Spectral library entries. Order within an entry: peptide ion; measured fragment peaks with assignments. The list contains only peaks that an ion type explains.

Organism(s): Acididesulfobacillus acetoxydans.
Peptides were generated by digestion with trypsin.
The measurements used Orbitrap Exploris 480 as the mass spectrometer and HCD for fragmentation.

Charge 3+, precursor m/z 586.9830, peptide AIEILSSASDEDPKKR
157.134 100 a2
175.120 39 y1
185.130 44 b2
314.174 36 b3
427.256 10 b4
444.229 10 y7++
487.744 12 y8++
523.261 12 y9++
528.364 43 y4
566.785 37 y10++
610.302 84 y11++
666.844 60 y12++
723.378 19 y13++
772.421 11 y6
778.890 14 y14-H2O++
787.909 45 y14++
887.453 16 y7
974.494 30 y8
1045.514 14 y9
1132.556 13 y10
1219.595 21 y11
How sure: 99%

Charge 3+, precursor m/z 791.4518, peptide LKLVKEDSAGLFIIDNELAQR
120.081 44 imm. F
175.120 23 y1
242.189 9 b2
286.156 9 y2-NH3
374.217 16 y3
454.343 11 b4
479.752 8 y8++
487.299 21 y4
577.842 22 b11++
616.343 13 y5
651.380 28 b12++
707.923 14 b13++
730.390 35 y6
828.394 14 y7-NH3
845.415 97 y7
941.480 12 y8-NH3
958.501 100 y8
1041.615 12 b10
1071.584 44 y9
1154.686 30 b11
1218.658 16 y10
1301.750 27 b12
1414.849 12 b13
How sure: 98%

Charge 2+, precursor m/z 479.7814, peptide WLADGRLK
129.103 79 y1-H2O
130.087 15 y1-NH3
147.114 18 y1
159.092 49 imm. W
272.177 55 a2
300.172 10 b2
386.739 10 y7++
471.270 20 precursor-NH3++
473.324 29 y4
588.351 17 y5
659.387 100 y6
772.469 31 y7
How sure: 99%